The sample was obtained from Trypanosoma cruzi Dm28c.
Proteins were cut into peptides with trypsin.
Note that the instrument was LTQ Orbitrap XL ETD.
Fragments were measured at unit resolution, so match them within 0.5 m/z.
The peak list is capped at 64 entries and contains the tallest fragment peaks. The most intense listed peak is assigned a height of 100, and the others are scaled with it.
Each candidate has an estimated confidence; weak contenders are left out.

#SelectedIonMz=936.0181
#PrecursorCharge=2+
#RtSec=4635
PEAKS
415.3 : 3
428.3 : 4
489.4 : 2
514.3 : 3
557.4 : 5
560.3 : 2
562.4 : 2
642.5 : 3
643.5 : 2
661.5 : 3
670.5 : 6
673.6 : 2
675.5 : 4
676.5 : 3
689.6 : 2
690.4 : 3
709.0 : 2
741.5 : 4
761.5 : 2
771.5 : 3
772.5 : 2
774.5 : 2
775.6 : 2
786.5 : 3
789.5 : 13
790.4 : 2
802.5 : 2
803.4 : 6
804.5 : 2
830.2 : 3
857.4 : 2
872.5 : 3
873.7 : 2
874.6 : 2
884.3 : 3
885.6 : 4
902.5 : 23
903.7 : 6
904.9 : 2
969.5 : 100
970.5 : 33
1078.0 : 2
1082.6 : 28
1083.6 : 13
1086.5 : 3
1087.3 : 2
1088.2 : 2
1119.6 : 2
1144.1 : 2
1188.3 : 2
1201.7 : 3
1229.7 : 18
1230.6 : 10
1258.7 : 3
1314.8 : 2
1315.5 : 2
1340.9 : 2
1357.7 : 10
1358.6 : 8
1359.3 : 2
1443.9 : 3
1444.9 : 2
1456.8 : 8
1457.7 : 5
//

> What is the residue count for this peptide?
The peptide has 17 residues.

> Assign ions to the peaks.
y4 = 428.3; y5 +E = 557.4; y6 +L = 670.5; y7 +A = 741.5; y8 +M = 872.5; y9 +P = 969.5; y10 +L = 1082.6; y11 +F = 1229.7; y12 +Q = 1357.7; y13 +V = 1456.8; b4 = 415.3; b5 +V = 514.3; b6 +Q = 642.5; b7 +F = 789.5; b8 +L = 902.5; b11 +PMA = 1201.7; b12 +L = 1314.8; b13 +E = 1443.9; b7-H2O = 771.5; b8-NH3 = 885.6; a8 = 874.6; b7 isotope = 790.4; b8 isotope = 903.7; y9 isotope = 970.5; y10 isotope = 1083.6; y11 isotope = 1230.6; y12 isotope = 1358.6; b13 isotope = 1444.9; y13 isotope = 1457.7

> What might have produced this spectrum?
#1 VMAIVQFLPMALEGPVR (secure)